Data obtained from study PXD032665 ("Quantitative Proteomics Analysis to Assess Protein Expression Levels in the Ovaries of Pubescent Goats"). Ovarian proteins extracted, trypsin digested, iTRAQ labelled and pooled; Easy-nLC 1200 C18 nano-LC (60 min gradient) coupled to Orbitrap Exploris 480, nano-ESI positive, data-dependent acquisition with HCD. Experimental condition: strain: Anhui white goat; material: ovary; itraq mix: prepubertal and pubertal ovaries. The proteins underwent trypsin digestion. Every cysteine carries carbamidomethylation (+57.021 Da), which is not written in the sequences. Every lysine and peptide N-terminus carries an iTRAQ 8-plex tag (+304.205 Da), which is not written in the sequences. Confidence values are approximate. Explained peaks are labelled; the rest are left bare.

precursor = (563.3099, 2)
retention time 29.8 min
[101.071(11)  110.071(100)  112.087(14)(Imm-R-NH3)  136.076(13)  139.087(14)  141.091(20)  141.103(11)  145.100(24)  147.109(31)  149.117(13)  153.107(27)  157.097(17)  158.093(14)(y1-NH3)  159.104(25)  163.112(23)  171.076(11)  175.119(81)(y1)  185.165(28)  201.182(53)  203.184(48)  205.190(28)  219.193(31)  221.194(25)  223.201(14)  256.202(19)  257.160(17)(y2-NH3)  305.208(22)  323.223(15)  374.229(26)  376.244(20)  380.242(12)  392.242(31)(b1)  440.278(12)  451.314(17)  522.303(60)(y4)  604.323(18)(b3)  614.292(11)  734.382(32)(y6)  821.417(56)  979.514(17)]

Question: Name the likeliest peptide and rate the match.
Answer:
* SPDTFVR	0.85

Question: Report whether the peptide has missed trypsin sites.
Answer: No site was missed.